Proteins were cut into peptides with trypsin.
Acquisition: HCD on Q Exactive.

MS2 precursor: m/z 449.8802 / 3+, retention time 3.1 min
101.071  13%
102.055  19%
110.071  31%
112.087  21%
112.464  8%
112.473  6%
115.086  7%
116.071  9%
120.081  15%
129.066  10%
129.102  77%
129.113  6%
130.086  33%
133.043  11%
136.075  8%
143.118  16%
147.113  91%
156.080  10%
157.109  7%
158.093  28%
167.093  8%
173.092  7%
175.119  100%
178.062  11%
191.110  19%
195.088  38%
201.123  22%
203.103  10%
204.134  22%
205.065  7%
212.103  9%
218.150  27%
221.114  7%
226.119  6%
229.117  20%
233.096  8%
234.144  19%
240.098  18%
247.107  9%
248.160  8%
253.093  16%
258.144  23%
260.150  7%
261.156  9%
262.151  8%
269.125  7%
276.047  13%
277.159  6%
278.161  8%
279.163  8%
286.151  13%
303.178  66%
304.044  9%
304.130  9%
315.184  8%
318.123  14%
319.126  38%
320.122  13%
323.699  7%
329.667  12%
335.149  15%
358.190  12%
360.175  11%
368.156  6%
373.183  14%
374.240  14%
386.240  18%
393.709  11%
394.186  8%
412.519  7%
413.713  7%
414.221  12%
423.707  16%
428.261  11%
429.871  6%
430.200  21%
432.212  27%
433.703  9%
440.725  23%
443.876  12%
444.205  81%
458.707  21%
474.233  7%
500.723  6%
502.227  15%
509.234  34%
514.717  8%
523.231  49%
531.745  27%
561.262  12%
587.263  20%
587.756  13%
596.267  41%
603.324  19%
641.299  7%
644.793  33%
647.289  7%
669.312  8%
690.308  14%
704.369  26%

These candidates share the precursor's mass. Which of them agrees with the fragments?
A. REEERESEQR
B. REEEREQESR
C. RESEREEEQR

C
Matching the b and y ions to the spectrum gives 9 for A, 6 for B and 15 for C.

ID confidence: near certain
Assigned peaks: 175.119 y_1+ | 303.178 y_2+ | 561.262 y_4+ | 690.308 y_5+ | 423.707 y_6++ | 531.745 y_8++ | 596.267 y_9++ | 286.151 b_2+ | 373.183 b_3+ | 502.227 b_4+ | 329.667 b_5++ | 394.186 b_6++ | 458.707 b_7++ | 523.231 b_8++ | 587.263 b_9++ | 157.109 y_1-H2O+ | 158.093 y_1-NH3+ | 587.756 y_9-NH3++ | 269.125 b_2-NH3+ | 641.299 b_5-NH3+ | 514.717 b_8-NH3++ | 129.113 a_1+ | 474.233 a_4+ | 443.876 p-H2O+++ | 444.205 p-NH3+++ | 101.071 immonium Q | 102.055 immonium E | 112.087 immonium R-NH3